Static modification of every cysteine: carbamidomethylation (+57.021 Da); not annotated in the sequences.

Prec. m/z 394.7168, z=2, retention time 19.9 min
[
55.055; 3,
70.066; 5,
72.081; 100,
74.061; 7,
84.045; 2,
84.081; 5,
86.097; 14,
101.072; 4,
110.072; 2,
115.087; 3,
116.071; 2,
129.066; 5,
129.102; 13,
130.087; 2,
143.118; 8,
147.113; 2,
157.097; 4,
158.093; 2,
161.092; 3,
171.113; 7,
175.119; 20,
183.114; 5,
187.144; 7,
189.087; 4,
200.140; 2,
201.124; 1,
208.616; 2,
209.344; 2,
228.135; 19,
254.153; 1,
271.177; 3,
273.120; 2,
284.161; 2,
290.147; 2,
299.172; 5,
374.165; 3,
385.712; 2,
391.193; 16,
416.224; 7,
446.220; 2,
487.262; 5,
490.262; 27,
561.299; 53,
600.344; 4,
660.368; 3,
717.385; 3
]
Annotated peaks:
  175.119 y1
  290.147 y2
  391.193 y3
  490.262 y4
  561.299 y5
  660.368 y6
  717.385 y7
  129.066 b2
  228.135 b3
  299.172 b4
  158.093 y1-17
  273.120 y2-17
  374.165 y3-17
  101.072 a2
  200.140 a3
  271.177 a4
  385.712 p-18^2
  129.102 int. GV-28
  143.118 int. VA-28
  157.097 int. GV
  171.113 int. VA
  183.114 int. VT-18
  201.124 int. VT
  72.081 imm(V)
  74.061 imm(T)
Rank 1: AGVAVTDR
Chance of being right: 0.99
Runners-up: none in contention
Modified residues: none | Molecular formula: C32H57N11O12 | Monoisotopic mass: 787.4188 Da | Precursor mass error: +0.3 ppm | Bond coverage: 7 of 7 | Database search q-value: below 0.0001 | Residues the ladder does not order: none

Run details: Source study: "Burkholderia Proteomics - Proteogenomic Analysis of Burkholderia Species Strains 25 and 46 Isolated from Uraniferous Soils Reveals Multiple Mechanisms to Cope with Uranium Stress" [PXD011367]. The sample was sourced from Burkholderia sp. H5.7(2011). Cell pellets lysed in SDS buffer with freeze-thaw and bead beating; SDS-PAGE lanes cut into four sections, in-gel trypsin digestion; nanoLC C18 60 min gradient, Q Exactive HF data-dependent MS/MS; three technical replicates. Experimental condition: strain: SRS-46; genome: SAMN08567954; material: cells; treatment: untreated (no uranium); dose: 0 µM uranium; time: 1 day; medium: 4 M medium with 0.04% yeast extract. The digestion used trypsin.